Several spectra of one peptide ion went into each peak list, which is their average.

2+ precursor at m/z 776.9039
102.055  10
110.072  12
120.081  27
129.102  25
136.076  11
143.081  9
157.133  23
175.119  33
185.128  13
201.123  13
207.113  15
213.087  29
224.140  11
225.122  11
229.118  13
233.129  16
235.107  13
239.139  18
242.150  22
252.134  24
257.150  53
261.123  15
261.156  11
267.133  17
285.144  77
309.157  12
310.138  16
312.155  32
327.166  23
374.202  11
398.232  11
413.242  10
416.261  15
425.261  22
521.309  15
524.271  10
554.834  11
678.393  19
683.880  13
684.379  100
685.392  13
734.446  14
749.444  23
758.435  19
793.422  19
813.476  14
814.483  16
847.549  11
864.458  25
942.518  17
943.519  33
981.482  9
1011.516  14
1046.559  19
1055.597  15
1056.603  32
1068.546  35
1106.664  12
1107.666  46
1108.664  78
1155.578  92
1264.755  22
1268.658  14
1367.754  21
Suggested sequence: [+42.0106]-ELISGFADYVLQR, probability 99%
PTMs: acetylation on the N-terminus
Elemental formula: C71H109N17O22
Calculated monoisotopic mass: 1551.7933 Da
Intensity explained: 33%
Cleavages seen: 9 of 12
Organism: Escherichia coli
Order not fixed by the main ion series: E1-L2, Y9-V10, L11-Q12
Assigned peaks:
y1	175.119
y3	416.261
y5	678.393
y6	793.422
y7	864.458
y8	1011.516
y9	1068.546
y10	1155.578
y11	1268.658
b2	285.144
b3	398.232
b2-18	267.133
b5-18	524.271
a2	257.150
imm(E)	102.055
imm(F)	120.081
imm(Y)	136.076

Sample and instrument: The analysed material came from Escherichia coli. The experiment used HCD for fragmentation.